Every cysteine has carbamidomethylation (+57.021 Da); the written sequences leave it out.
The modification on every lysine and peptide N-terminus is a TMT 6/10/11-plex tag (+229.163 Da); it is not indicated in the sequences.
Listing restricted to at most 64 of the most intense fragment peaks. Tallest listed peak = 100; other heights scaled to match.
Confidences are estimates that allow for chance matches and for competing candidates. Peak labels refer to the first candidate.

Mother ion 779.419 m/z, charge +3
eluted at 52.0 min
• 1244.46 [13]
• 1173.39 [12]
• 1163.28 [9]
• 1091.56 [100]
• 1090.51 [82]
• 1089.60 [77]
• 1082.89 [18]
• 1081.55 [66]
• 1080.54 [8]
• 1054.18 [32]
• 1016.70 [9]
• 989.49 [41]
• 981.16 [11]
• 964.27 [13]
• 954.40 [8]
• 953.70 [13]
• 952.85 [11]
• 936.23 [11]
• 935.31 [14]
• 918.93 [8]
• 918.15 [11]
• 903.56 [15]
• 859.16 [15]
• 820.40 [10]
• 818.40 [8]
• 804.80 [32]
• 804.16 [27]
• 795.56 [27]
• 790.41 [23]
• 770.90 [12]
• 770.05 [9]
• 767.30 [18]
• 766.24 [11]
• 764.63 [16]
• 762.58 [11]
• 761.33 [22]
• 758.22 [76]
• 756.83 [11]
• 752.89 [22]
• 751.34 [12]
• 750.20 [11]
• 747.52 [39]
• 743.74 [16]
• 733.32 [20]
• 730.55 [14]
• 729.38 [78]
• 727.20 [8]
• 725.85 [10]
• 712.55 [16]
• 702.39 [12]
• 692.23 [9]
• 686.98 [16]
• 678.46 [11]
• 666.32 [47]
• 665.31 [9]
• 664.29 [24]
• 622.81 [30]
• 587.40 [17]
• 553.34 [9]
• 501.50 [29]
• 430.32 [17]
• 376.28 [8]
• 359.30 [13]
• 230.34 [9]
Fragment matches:
- 359.30: b_1
- 430.32: b_2
- 501.50: b_3
- 587.40: y_8++
- 622.81: y_9++
- 664.29: b_4
- 665.31: b_4 M+1
- 686.98: y_10++
- 729.38: y_6
- 730.55: y_6 M+1
- 761.33: b_5-NH3
- 795.56: b_10-H2O++
- 804.80: b_10++
- 903.56: b_12++
- 954.40: y_14++
- 989.49: y_15++
- 1081.55: b_15++
Candidates:
#1 EAAYNWQASKPTVQER (prob. 99%)
Modifications: only the fixed ones; Explained intensity: 32%; Backbone bonds with an ion: 10 of 15; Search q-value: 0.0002; Residues the ladder does not order: N5-W6, S9-K10, P11-T12, V13-E15

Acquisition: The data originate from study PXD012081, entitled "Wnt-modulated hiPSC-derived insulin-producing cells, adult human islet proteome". This one is from Homo sapiens. Conditions of this sample: run type: fraction series; material: hiPSC-derived pancreatic endocrine cells and adult pancreatic islets (mixed in TMT pool); extract: basic pH reversed-phase peptide fraction. Protease: trypsin. Spectra from Orbitrap Fusion, fragmentation method CID. Fragment masses are of low resolution, good to about 0.5 m/z.